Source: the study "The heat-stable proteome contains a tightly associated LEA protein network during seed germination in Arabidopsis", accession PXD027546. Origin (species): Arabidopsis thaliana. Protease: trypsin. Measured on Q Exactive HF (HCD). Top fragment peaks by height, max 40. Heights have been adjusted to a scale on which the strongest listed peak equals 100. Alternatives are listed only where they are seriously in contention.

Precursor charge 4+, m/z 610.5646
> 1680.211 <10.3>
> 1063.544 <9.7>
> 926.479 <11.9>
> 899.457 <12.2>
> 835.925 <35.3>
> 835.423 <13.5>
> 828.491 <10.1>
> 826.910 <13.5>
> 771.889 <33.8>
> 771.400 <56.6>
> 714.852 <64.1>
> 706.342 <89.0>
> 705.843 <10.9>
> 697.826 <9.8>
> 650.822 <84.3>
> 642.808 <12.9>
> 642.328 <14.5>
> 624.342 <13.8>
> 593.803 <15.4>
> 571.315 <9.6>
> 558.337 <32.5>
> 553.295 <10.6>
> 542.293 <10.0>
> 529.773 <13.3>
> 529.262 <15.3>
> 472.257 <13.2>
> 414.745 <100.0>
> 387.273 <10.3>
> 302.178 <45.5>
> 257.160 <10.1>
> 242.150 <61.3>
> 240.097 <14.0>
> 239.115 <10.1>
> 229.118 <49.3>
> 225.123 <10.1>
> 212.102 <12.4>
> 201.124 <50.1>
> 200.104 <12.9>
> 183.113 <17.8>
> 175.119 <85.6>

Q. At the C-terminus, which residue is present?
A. R = arginine.

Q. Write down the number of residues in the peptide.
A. 21 residues in total.

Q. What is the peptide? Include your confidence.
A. IDLQTAQQLQNQDDNRGNIVR (99%)

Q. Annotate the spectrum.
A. y1 (175.119), y3 (387.273), y5 (558.337), y7 (828.491), y7++ (414.745), y8++ (472.257), y9++ (529.773), y10++ (593.803), y11++ (650.822), y12++ (714.852), y13++ (771.400), y14++ (835.423), y15++ (899.457), b2 (229.118), b5 (571.315), y2-NH3 (257.160), y8-NH3 (926.479), y12-H2O++ (705.843), y12-NH3++ (706.342), y14-NH3++ (826.910), b5-H2O (553.295), b6-H2O (624.342), a2 (201.124), int(AQ) (200.104), int(LQ) (242.150)

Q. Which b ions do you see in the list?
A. b2 and b5.

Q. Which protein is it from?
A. 12S seed storage protein CRA1 (CRA1, P15455), residues 230 to 250; it is shared, with other genes numbering 5.

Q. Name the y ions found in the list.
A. y1, y3, y5, y7, y8, y9, y10, y11, y12, y13, y14 and y15.